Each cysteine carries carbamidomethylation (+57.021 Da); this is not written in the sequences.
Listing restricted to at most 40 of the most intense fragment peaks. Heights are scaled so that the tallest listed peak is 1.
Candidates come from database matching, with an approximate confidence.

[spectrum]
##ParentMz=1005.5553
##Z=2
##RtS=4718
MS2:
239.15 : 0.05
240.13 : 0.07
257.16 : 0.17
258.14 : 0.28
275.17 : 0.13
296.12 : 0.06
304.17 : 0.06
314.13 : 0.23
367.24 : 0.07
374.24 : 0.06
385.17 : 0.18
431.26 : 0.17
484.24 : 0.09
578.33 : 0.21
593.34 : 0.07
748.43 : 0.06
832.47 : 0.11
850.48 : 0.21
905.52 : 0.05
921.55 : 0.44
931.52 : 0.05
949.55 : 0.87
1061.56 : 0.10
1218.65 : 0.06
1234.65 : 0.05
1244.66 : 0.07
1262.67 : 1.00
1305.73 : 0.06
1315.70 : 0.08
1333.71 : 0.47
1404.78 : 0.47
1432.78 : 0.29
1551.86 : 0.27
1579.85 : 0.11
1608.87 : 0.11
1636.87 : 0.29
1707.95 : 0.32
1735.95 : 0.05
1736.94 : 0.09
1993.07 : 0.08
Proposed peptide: LPRPEVGTVPTDAVFGVQK (0.99)
Molecular formula: C91H148N24O27
Monoisotopic mass: 2009.0946 Da
Explained intensity: 90%
Cleavages seen: 10 of 18
Order not shown by the fragments: L1-R3, P4-E5, V6-T8, P10-D12, Q18-K19
Fragment matches: [(1262.67, "b12"), (949.55, "b9"), (1404.78, "a14"), (1333.71, "b13"), (921.55, "a9"), (1432.78, "b14"), (1636.87, "b16"), (258.14, "y2-NH3"), (1551.86, "a15"), (314.13, "internal-PTD"), (578.33, "y5"), (850.48, "b8"), (385.17, "internal-PTDA"), (257.16, "y2-H2O"), (431.26, "y4"), (275.17, "y2"), (832.47, "b8-H2O"), (1579.85, "b15"), (1608.87, "a16"), (1061.56, "y10"), (1736.94, "b17+i"), (484.24, "internal-PEVGT"), (1315.70, "b13-H2O"), (367.24, "b3"), (593.34, "b5"), (1244.66, "b12-H2O"), (374.24, "y3"), (296.12, "internal-PTD-H2O"), (304.17, "internal-VFG"), (748.43, "y7"), (1735.95, "b17")]

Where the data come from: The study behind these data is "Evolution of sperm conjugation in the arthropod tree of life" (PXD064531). Experimental condition: organism: Cuerna striata; material: spermatostyles (pooled from several males); extract: SDS-PAGE gel slice, in-gel tryptic digest; fraction: gel slice 2. The digestion used trypsin. The mass spectrometer was Orbitrap Fusion Lumos.